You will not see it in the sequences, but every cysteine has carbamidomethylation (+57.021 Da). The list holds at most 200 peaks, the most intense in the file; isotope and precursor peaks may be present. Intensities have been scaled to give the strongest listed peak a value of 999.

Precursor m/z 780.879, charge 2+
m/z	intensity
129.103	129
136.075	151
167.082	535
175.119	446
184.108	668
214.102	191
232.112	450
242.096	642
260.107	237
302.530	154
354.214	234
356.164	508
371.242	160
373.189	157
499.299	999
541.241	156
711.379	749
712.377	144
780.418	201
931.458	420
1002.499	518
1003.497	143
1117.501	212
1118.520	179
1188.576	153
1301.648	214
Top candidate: QMLADAGYPDGAPVR
Confidence: 99%
PTMs: none
Elemental formula: C67H105N19O22S
Calculated mass: 1559.7402 Da
Matched intensity: 74%
Bond coverage: 8 of 14
Precursor neutral mass: 1559.743 Da
Fragment matches: 499.30: y5; 711.38: y7; 242.10: b2-H2O; 1002.50: y10; 356.16: b3-NH3; 232.11: a2; 175.12: y1; 931.46: y9; 260.11: b2; 354.21: y3-NH3; 1301.65: y13; 371.24: y3; 373.19: b3; 541.24: b5-H2O; 1188.58: y12; 136.08: immonium Y; 712.38: y7 13C; 1003.50: y10 13C

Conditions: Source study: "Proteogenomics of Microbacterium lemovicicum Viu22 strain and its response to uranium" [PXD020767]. This one is from Microbacterium sp. LEw-1055. Experimental condition: strain: Viu22. The digest was prepared with trypsin. Tandem mass spectra were obtained on Q Exactive HF.